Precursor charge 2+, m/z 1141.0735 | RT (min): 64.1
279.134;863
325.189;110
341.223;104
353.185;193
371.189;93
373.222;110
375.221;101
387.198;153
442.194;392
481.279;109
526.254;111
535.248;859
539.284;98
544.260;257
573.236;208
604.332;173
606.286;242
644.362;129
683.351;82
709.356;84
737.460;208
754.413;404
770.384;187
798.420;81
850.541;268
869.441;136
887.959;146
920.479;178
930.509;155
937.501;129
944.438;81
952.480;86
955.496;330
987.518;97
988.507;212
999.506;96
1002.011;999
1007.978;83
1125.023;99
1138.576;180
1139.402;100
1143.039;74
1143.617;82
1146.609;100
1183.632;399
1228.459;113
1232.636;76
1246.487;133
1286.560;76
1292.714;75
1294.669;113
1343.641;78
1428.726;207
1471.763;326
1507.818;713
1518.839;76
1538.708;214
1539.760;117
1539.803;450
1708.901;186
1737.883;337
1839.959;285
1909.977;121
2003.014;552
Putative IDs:
* SDLEVPIAIRPTSETVMYPY (confidence 90%)
Precursor error: -1.0 ppm; Explained intensity: 34%; Cleavage: one end was not made by the enzyme
Marked peaks:
mz,ion
279.13,y2
442.19,y3
573.24,y4
1343.64,y11
1737.88,y15
869.44,y15^2+
544.26,b5
1292.71,b12
1708.90,b16
1839.96,b17
920.48,b17^2+
2003.01,b18
1002.01,b18^2+
526.25,b5-H2O

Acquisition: This one is from Arabidopsis thaliana. Recorded for this sample: extract: IgG bead affinity purification, in-gel tryptic digest. Peptides were generated by digestion with trypsin. The instrument used was maXis.